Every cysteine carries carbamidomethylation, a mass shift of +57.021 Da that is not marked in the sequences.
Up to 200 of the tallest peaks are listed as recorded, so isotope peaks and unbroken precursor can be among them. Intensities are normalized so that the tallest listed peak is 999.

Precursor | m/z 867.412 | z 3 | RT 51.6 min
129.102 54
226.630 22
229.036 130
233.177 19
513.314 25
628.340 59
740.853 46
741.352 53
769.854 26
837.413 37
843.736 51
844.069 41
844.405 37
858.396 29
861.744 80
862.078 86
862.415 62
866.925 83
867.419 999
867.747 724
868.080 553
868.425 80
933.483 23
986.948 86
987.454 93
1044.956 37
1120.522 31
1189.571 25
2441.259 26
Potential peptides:
#1 KRIDDGHRLCNDLMNCVQERA	60%
Measured neutral mass: 2599.214 Da
Peak assignments: 513.314 [b4], 628.340 [b5], 740.853 [b12²⁺], 741.352 [b12²⁺ M+1], 861.744 [precursor-NH3³⁺], 862.078 [precursor-NH3³⁺ M+1], 862.415 [precursor-NH3³⁺ M+2], 986.948 [y16²⁺], 987.454 [y16²⁺ M+1], 1120.522 [y9]

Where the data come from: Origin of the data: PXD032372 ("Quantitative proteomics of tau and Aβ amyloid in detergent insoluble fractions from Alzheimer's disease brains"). Sample origin: Homo sapiens. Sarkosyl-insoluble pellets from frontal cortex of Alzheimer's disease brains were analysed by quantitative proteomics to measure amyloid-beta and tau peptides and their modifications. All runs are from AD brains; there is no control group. The protease used was Lys-N. The spectra come from Orbitrap Eclipse, and fragmentation was by HCD.